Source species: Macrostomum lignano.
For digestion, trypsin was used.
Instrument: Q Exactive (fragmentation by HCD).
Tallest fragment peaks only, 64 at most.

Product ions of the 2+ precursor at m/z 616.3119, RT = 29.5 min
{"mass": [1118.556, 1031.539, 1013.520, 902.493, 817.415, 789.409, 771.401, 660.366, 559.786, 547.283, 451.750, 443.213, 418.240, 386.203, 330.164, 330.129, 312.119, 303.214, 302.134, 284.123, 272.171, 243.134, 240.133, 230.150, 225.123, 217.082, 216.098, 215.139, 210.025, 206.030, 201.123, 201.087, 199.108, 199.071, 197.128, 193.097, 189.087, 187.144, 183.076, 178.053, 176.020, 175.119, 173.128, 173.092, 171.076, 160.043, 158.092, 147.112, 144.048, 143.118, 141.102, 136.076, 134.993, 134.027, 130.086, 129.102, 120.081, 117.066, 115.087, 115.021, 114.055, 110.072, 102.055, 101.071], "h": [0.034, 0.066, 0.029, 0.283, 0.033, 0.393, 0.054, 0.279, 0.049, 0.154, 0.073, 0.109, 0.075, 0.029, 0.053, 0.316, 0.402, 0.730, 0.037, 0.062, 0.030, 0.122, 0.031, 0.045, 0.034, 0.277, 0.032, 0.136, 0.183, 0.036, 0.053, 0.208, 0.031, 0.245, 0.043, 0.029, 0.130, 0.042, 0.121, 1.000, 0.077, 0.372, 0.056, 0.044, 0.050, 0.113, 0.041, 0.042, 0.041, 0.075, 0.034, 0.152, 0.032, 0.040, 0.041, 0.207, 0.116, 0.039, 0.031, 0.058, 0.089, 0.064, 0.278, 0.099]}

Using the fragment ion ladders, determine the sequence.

Precursor neutral mass is 1230.609 Da (m/z 616.3119, charge state 2+).

y-ion ladder, read starting at the C-terminus, from H2O plus a proton (19.018):
y1 175.119: +156.101 = R
y2 303.214: +128.095 = K
y3 418.240: +115.026 = D
y4 547.283: +129.043 = E
y5 660.366: +113.083 = L/I
y6 789.409: +129.043 = E
y7 902.493: +113.084 = L/I
y8 1031.539: +129.046 = E
Mass difference, last y ion to MH+: 200.08 = perhaps A + E (order unknown)

Starting from a proton (1.007), the b series reads from the N-terminus:
b1 114.055: +113.048 = A with the terminal +42.01
b2 201.087: +87.032 = S
b3 330.129: +129.042 = E
b4 443.213: +113.084 = L/I

[Acetyl]-ASELEIEDKR, calculated mass 1230.609 Da, is the peptide that was matched. The masses do not tell L from I, so that choice is not read from the ladders.

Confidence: 99%
What each peak is:
  102.055 E immonium
  114.055 b1
  158.092 y1-NH3
  173.092 a2
  175.119 y1
  183.076 b2-H2O
  189.087 int(SE-CO)
  199.071 int(SE-H2O)
  201.087 b2
  215.139 int(EL-CO)
  217.082 int(SE)
  225.123 int(EL-H2O)
  243.134 int(EL)
  302.134 a3
  303.214 y2
  312.119 b3-H2O
  330.129 b3
  330.164 int(SEL)
  386.203 y6-H2O^2
  418.240 y3
  443.213 b4
  451.750 y7^2
  547.283 y4
  559.786 y9^2
  660.366 y5
  771.401 y6-H2O
  789.409 y6
  902.493 y7
  1013.520 y8-H2O
  1031.539 y8